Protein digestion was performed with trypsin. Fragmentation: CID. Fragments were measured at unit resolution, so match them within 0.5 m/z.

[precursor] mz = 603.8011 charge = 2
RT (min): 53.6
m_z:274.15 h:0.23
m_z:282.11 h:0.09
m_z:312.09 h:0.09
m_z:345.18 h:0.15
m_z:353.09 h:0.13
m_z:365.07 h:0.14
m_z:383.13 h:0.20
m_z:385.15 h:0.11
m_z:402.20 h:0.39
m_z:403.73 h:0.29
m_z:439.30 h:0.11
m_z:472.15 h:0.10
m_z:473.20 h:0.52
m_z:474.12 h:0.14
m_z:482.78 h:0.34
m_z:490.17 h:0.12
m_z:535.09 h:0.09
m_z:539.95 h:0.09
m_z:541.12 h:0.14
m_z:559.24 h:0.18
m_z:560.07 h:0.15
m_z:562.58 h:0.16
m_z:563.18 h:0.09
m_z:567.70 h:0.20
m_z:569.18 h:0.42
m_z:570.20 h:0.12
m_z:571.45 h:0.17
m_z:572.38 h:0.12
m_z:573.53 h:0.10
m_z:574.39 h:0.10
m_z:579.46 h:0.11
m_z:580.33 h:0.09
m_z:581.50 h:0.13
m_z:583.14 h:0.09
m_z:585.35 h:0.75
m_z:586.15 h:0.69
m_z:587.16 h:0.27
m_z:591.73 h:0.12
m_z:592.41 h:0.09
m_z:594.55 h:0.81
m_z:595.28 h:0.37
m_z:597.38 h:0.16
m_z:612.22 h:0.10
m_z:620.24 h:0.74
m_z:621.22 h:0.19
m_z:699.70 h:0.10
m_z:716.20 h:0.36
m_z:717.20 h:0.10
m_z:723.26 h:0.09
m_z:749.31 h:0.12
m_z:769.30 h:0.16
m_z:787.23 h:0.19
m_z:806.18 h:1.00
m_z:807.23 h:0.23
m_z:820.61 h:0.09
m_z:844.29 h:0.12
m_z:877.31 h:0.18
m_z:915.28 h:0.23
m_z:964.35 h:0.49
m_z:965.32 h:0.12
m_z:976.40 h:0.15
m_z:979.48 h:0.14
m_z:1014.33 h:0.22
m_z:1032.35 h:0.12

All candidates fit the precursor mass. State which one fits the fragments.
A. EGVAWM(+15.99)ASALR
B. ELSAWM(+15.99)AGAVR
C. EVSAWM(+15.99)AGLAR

ELSAWM(+15.99)AGAVR, labeled B. b and y ions matched to peaks: 1 for A, 13 for B and 4 for C.

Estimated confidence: 99%
Annotation: 806.18 y7, 594.55 precursor-H2O++, 620.24 y6, 473.20 y5, 964.35 y9, 569.18 b5-H2O, 402.20 y4, 716.20 b6-H2O, 482.78 y9++, 403.73 y7++, 807.23 y7 isotope, 274.15 y2, 915.28 b9-H2O, 1014.33 b10-H2O, 383.13 b4-H2O, 787.23 b7-H2O, 621.22 y6 isotope, 877.31 y8, 345.18 y3, 474.12 y5 isotope, 965.32 y9 isotope, 570.20 b5-H2O isotope, 1032.35 b10, 844.29 b8-H2O, 385.15 y4-NH3, 439.30 y8++, 717.20 b6-H2O isotope, 312.09 b3-H2O